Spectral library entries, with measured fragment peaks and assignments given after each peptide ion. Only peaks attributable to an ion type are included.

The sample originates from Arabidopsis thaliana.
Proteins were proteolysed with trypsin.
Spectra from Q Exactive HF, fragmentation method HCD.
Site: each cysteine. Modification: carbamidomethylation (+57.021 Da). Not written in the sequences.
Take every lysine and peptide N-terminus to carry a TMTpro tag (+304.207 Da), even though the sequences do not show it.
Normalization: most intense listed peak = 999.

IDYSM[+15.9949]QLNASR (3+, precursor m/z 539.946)
(175.119,999) (y1)|(136.076,708) (imm Y)|(305.214,366) (cleaved tag)|(533.325,350) (b2)|(418.298,338) (b1)|
(158.093,178) (y1-NH3)|(447.231,160) (y4)|(390.304,127) (a1)|(112.087,127) (imm R-NH3)|(560.316,123) (y5)|
(765.410,100) (b4-H2O)|(696.388,85) (b3)|(688.374,84) (y6)|(671.347,82) (y6-NH3)|(101.072,79) (imm Q)|
(273.120,78) (internal NAS)|(783.421,66) (b4)
How sure: 99%